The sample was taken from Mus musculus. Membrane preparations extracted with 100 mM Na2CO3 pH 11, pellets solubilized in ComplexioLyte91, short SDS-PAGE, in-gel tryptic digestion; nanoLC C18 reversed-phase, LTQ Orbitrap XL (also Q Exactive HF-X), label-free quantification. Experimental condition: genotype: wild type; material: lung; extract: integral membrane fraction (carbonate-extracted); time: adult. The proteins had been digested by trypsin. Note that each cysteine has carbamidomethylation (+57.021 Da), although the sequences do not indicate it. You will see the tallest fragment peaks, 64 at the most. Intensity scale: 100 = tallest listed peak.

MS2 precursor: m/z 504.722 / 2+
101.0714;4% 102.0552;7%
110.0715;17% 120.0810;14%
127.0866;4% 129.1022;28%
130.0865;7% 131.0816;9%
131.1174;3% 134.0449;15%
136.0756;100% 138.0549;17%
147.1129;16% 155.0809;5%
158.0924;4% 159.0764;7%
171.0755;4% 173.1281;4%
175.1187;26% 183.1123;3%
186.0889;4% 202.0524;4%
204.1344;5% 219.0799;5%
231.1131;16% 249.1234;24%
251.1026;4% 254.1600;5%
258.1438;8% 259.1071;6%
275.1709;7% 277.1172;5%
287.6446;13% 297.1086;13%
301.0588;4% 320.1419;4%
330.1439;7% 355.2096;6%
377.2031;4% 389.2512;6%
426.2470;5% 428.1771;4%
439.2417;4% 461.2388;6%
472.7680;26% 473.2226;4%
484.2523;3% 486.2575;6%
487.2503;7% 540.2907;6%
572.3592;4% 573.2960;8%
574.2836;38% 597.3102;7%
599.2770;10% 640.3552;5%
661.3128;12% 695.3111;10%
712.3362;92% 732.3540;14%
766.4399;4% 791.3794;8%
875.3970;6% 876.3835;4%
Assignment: RPTANGDYD, almost certain
Molecular formula: C41H61N13O17 | Monoisotopic mass: 1007.4308 Da | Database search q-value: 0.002 | Source protein: Claudin-5 (Cldn5, O54942) | Residues: 205-213 | Organism: Mus musculus | Observed mass: 1007.429 Da
Peak assignments: 136.0756 (imm Y), 712.3362 (b7), 134.0449 (y1), 297.1086 (y2), 695.3111 (b7-NH3), 597.3102 (b6), 875.3970 (b8), 355.2096 (b3), 540.2907 (b5), 254.1600 (b2), 426.2470 (b4)